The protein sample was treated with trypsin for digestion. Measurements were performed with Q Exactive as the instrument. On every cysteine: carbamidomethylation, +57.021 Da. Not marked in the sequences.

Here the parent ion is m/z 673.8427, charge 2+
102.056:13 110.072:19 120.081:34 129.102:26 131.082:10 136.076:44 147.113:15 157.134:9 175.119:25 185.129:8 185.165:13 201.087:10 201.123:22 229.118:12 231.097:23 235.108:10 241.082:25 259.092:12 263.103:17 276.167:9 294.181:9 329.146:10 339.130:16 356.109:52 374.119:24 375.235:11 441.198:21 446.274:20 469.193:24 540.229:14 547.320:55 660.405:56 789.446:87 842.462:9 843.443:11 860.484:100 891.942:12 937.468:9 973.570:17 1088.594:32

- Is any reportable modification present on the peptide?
  The answer is no.

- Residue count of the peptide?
  12 amino acid residues.

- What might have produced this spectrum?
  EEDLAELTASIR 99%

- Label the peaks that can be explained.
  102.056 = a1, 157.134 = internal LA-CO, 175.119 = y1, 185.129 = internal LA, 201.087 = internal AE, 201.123 = internal SI, 229.118 = internal DL, 231.097 = a2, 241.082 = b2-H2O, 259.092 = b2, 356.109 = b3-H2O, 374.119 = b3, 375.235 = y3, 446.274 = y4, 469.193 = b4-H2O, 540.229 = b5-H2O, 547.320 = y5, 660.405 = y6, 789.446 = y7, 860.484 = y8, 973.570 = y9, 1088.594 = y10

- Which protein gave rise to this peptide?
  ParB/RepB/Spo0J family partition protein (EHO51_14555, A0A3G8M9H1, Methylocystis rosea), residues 54 to 65; number of other genes with the same peptide: 1.

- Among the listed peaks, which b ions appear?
  b2 and b3.